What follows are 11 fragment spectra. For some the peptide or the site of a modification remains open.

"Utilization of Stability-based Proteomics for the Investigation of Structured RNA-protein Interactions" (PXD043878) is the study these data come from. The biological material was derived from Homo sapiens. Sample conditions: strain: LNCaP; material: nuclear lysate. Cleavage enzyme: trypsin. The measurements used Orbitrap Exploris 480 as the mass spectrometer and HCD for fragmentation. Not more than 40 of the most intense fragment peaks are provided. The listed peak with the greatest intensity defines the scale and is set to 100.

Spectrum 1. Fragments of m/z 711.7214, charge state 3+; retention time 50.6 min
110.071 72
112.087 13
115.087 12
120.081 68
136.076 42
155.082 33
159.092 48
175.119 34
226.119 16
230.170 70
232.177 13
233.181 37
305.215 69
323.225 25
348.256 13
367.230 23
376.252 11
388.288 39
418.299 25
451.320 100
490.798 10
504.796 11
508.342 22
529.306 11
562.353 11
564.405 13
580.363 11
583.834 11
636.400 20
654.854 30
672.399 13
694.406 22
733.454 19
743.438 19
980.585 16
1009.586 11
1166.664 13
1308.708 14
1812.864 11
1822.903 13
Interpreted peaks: y1 +K(tmtpro) (451.320), y2 +E (580.363), y3 +N (694.406), b1 +(tmtpro)-L (418.299), b6 2+ (504.796), b8 +WN (1308.708), b8 2+ (654.854), y2-H2O (562.353), b3-NH3 (672.399), b4-NH3 (743.438), immonium R-NH3 (112.087), immonium F (120.081), immonium W (159.092), intact tag (305.215)
Likeliest peptide: (tmtpro)-LRDAFTWNMNEK(tmtpro)
Confidence: 99%
Mods: a TMTpro tag on the N-terminus and a TMTpro tag on K12
Formula: C83[13C]14H151N21[15N]4O26S

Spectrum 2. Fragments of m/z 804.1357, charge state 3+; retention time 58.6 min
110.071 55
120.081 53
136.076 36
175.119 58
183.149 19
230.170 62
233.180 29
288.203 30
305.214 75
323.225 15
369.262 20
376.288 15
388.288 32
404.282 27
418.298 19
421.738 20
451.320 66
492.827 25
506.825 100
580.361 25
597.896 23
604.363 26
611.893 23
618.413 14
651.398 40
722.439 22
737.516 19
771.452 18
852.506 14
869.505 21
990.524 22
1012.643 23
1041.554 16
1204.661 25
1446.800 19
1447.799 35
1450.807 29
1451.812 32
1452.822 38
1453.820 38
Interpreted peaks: y1 +K(tmtpro) (451.320), y2 +E (580.361), y3 +A (651.398), y4 +A (722.439), y5 +F (869.505), y7 +GD (1041.554), b1 +(tmtpro)-K(tmtpro) (737.516), b1 2+ (369.262), b3 +FQ (1012.643), b3 2+ (506.825), b5 2+ +PL (611.893), b8 2+ +FGD (771.452), immonium F (120.081), intact tag (305.214)
Likeliest peptide: (tmtpro)-K(tmtpro)FQPLFGDFAAEK(tmtpro)
Confidence: 99%
Mods: a TMTpro tag on the N-terminus, a TMTpro tag on K1 and a TMTpro tag on K13
Formula: C96[13C]21H179N19[15N]6O28

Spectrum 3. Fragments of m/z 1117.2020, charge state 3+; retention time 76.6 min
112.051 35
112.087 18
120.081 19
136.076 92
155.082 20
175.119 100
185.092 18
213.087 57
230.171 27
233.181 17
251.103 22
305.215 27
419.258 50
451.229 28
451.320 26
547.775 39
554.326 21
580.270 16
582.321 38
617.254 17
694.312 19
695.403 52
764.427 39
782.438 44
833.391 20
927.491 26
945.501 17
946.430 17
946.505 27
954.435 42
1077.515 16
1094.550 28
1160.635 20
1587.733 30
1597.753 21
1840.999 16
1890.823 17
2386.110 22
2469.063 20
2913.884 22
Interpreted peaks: y1 +R (175.119), y3 +FE (451.229), y4 +E (580.270), y5 +N (694.312), y8 +IMR (1094.550), y8 2+ (547.775), y15 2+ (954.435), b1 +(tmtpro)-N (419.258), b2 +Y (582.321), b3 +L (695.403), b4 +S (782.438), b5 +Y (945.501), y6-NH3 (833.391), y8-NH3 (1077.515), y15-NH3 (1890.823), b4-H2O (764.427), b5-H2O (927.491), a2 (554.326), int(PD-CO) (185.092), int(PD) (213.087), int(SY) (251.103), immonium R-NH3 (112.087), immonium F (120.081), immonium Y (136.076), intact tag (305.215)
Likeliest peptide: (tmtpro)-NYLSYLTAPDYSAFETDIMRNEFER
Confidence: 90%
Mods: a TMTpro tag on the N-terminus
Formula: C144[13C]7H222N34[15N]2O48S

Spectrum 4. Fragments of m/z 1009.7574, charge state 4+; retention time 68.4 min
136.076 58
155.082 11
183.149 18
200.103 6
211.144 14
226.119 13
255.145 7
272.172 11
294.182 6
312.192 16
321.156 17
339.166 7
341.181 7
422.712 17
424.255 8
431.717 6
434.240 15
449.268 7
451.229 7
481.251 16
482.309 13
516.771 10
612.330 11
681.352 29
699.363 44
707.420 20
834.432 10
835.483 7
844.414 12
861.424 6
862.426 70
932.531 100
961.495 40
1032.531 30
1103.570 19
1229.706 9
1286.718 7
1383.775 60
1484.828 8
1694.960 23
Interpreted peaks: y2 +PR (272.172), y4 +PI (482.309), y6 +PQ (707.420), y8 +GA (835.483), y9 +P (932.531), y12 +PSI (1229.706), y13 +G (1286.718), y14 +P (1383.775), y15 +T (1484.828), y17 +PI (1694.960), b2 +(tmtpro)-GS (449.268), b3 +Y (612.330), b4 +S (699.363), b5 +Y (862.426), b6 +V (961.495), b7 +A (1032.531), b8 +A (1103.570), y2-NH3 (255.145), b4-H2O (681.352), b5-H2O (844.414), a5 (834.432), int(PG) (155.082), int(PI-CO) (183.149), int(AQ) (200.103), int(PI) (211.144), int(QP) (226.119), int(PIT-H2O) (294.182), int(PIT) (312.192), int(PGPS) (339.166), int(PGAPQ) (451.229), immonium Y (136.076)
Likeliest peptide: (tmtpro)-GSYSYVAAGSSGNDYDLMAQPITPGPSIPGAPQPIPR
Confidence: 90%
Mods: a TMTpro tag on the N-terminus
Formula: C173[13C]7H276N44[15N]2O57S

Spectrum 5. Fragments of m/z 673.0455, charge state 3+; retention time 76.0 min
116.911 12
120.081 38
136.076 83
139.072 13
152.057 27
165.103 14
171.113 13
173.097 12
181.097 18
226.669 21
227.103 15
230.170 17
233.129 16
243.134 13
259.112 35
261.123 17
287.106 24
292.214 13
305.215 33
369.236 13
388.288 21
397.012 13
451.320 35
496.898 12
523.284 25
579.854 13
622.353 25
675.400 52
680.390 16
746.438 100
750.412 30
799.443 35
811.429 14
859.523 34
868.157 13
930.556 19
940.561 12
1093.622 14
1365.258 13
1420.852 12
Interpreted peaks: y1 +K(tmtpro) (451.320), y3 +DN (680.390), y4 +M (811.429), b4 (675.400), b5 +A (746.438), b6 +L (859.523), b7 +A (930.556), b8 +Y (1093.622), immonium Y (136.076), intact tag (305.215)
Likeliest peptide: (tmtpro)-ELAGALAYIMDNK(tmtpro)
Confidence: 99%
Mods: a TMTpro tag on the N-terminus and a TMTpro tag on K13
Formula: C78[13C]14H151N17[15N]4O26S

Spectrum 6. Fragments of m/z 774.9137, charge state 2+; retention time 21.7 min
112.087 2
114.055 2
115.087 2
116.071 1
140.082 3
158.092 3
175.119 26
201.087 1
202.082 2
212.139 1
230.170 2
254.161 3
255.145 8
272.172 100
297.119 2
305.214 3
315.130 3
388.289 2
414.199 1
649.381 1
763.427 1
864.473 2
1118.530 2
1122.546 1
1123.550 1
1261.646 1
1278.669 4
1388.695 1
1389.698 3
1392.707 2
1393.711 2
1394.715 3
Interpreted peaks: y1 +R (175.119), y2 +P (272.172), b1 +(ac)-A (114.055), b2 +S (201.087), b3 +N (315.130), b4 +V (414.199), y1-NH3 (158.092), y2-H2O (254.161), y2-NH3 (255.145), b3-H2O (297.119), int(SN) (202.082), int(K(tmtpro)TD) (649.381), int(NK(tmtpro)TD) (763.427), immonium R-NH3 (112.087), intact tag (305.214)
Likeliest peptide: (ac)-ASNVTNK(tmtpro)TDPR
Confidence: 99%
Mods: acetylation on the N-terminus and a TMTpro tag on K7
Formula: C58[13C]7H110N18[15N]2O23

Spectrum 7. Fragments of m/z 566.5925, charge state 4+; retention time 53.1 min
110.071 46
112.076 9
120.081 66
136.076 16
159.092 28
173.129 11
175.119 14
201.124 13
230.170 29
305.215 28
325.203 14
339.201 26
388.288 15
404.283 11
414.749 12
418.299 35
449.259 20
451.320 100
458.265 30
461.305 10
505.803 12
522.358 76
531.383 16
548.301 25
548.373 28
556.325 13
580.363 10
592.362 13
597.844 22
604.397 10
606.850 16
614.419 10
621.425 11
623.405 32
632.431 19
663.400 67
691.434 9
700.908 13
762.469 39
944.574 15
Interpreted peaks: y1 +K(tmtpro) (451.320), y2 +A (522.358), y3 +V (621.425), b3 +(tmtpro)-TVV (604.397), b4 +S (691.434), b5 2+ +H (414.749), b6 2+ +S (458.265), b11 2+ (700.908), b6-H2O 2+ (449.259), b7-H2O 2+ (505.803), b8-H2O 2+ (556.325), b9-H2O 2+ (606.850), int(SL-CO) (173.129), int(SL) (201.124), immonium H (110.071), intact tag (305.215)
Likeliest peptide: (tmtpro)-TVVSHSLTTLGLEVAK(tmtpro)
Confidence: 98%
Mods: a TMTpro tag on the N-terminus and a TMTpro tag on K16
Formula: C89[13C]14H177N21[15N]4O30

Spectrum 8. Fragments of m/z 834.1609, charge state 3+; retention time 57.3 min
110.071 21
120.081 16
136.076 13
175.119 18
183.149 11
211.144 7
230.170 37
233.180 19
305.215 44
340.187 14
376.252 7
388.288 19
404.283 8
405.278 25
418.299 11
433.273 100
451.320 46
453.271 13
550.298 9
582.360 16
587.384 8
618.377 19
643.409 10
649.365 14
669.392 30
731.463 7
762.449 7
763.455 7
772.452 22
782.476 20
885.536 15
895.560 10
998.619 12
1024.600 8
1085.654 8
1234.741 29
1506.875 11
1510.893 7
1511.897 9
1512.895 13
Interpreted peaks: y1 +K(tmtpro) (451.320), b1 +(tmtpro)-L (418.299), intact tag (305.215)
Likeliest peptide: (tmtpro)-LLSPLRDTPPPQSLMVK(tmtpro)
Confidence: 60%

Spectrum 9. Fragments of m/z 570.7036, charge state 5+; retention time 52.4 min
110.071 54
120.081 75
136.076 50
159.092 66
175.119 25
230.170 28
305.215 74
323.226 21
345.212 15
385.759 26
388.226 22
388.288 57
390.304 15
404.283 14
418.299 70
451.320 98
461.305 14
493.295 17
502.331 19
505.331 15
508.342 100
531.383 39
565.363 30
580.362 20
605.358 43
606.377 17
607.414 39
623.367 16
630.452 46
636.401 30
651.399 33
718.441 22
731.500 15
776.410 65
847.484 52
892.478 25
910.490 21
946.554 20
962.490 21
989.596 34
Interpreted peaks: y1 +R (175.119), y6 2+ (388.226), b1 +(tmtpro)-I (418.299), b21 3+ (892.478), a1 (390.304), immonium H (110.071), intact tag (305.215)
Likeliest peptide: (tmtpro)-IVGELEQM(ox)VSEDVPLDHRVHAR
Confidence: 60%

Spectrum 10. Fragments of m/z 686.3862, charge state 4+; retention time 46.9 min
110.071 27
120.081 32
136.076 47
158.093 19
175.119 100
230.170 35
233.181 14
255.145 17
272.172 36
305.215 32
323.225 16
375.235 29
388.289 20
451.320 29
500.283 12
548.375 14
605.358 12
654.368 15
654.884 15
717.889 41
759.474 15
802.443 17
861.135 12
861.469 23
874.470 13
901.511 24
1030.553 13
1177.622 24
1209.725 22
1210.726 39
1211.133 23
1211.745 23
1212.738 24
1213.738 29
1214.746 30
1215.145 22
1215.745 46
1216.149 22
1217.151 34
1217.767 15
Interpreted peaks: y1 +R (175.119), y3 +SL (375.235), y7 (802.443), y8 +V (901.511), y9 +E (1030.553), y10 +F (1177.622), y12 2+ +TR (717.889), y15 2+ +IAE (874.470), b6 2+ (654.884), y1-NH3 (158.093), immonium F (120.081), intact tag (305.215)
Likeliest peptide: (tmtpro)-EK(tmtpro)EIAETRFEVAQVESLR
Confidence: 90%
Mods: a TMTpro tag on the N-terminus and a TMTpro tag on K2
Formula: C108[13C]14H202N28[15N]4O38

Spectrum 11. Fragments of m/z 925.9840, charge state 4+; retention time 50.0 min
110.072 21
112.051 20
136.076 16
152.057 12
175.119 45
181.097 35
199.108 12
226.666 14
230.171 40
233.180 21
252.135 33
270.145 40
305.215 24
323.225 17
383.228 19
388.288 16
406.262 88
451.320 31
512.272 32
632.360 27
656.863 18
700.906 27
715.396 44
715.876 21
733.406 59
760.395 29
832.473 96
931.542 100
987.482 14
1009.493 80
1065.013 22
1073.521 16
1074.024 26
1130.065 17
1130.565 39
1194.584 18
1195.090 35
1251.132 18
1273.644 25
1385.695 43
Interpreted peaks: y1 +R (175.119), y7 (760.395), y12 (1273.644), y19 2+ (1009.493), y20 2+ +Q (1073.521), y21 2+ +L (1130.065), y22 2+ +E (1194.584), y23 2+ +L (1251.132), y26 2+ +PTA (1385.695), b1 +(tmtpro)-T (406.262), b3 +PE (632.360), b4 +T (733.406), b5 +V (832.473), b6 +V (931.542), y20-NH3 2+ (1065.013), b4-H2O (715.396), int(PT-H2O) (181.097), int(PT) (199.108), int(PTA-H2O) (252.135), int(PTA) (270.145), int(PTAL) (383.228), int(PTALE) (512.272), intact tag (305.215), y20 2+ 13C (1074.024), y21 2+ 13C (1130.565), y22 2+ 13C (1195.090)
Likeliest peptide: (tmtpro)-TPETVVPTALELQPSTSTDRPVTSEPTSQATR
Confidence: 90%
Mods: a TMTpro tag on the N-terminus
Formula: C151[13C]7H263N41[15N]2O58